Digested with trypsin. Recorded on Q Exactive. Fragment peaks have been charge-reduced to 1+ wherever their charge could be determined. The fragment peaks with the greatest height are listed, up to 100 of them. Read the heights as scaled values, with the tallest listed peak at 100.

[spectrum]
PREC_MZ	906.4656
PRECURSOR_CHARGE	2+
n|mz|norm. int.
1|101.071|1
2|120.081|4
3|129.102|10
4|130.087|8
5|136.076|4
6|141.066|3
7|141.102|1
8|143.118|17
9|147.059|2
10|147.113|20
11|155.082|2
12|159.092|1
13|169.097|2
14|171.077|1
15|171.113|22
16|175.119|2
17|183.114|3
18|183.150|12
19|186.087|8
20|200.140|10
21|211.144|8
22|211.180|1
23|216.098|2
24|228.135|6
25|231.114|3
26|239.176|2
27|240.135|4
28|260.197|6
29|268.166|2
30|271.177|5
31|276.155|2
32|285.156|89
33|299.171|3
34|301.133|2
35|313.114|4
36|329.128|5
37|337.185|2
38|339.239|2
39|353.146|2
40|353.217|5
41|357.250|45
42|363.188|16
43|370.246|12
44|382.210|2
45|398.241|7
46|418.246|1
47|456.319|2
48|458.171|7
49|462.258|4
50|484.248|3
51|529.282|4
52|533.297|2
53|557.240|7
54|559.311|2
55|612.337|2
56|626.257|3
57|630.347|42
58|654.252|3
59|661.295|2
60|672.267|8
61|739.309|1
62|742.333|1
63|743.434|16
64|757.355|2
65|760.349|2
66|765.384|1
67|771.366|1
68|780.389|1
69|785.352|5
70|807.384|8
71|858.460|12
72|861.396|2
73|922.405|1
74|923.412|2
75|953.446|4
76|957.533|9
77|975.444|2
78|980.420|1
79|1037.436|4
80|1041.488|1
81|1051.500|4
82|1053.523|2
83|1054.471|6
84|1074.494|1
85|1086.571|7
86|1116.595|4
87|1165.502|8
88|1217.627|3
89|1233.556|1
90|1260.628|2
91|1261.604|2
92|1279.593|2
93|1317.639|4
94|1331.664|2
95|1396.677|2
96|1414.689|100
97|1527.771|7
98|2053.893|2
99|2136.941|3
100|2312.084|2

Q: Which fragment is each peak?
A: y1 +K 147.113 | y2 +E 276.155 | y3 +S 363.188 | y4 +V 462.258 | y5 +A 533.297 | y6 +P 630.347 | y7 +L 743.434 | y8 +D 858.460 | y9 +V 957.533 | y10 +E 1086.571 | y11 +C(+71.04) 1260.628 | y12 +G 1317.639 | y13 +P 1414.689 | y14 +L 1527.771 | b2 +GI 171.113 | b3 +N 285.156 | b4 +L 398.241 | y1-18 129.102 | y1-17 130.087 | y6-18 612.337 | y13-18 1396.677 | b10-18 1051.500 | a2 143.118 | a4 370.246 | int(PA-28) 141.102 | int(PG) 155.082 | int(PA) 169.097 | int(LP-28) 183.150 | int(IN-28) 200.140 | int(LP) 211.144 | int(IN) 228.135 | int(LPG) 268.166 | int(PGC(+71.04)) 329.128 | int(NLPG) 382.210 | int(PGC(+71.04)E) 458.171 | int(PGC(+71.04)EV) 557.240 | int(PGC(+71.04)EVD) 672.267

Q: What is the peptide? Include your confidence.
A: GINLPGC(+71.04)EVDLPAVSEK
Confidence: probable
Alternative assignments: none in contention

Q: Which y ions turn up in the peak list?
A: y1, y2, y3, y4, y5, y6, y7, y8, y9, y10, y11, y12, y13 and y14.

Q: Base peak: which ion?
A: The m/z 1414.689 peak is y13, meaning the last 13 residues (PGCEVDLPAVSEK), charge 1+.

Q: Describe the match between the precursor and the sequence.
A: By calculation the m/z is 906.4640, which means an error of +1.7 ppm.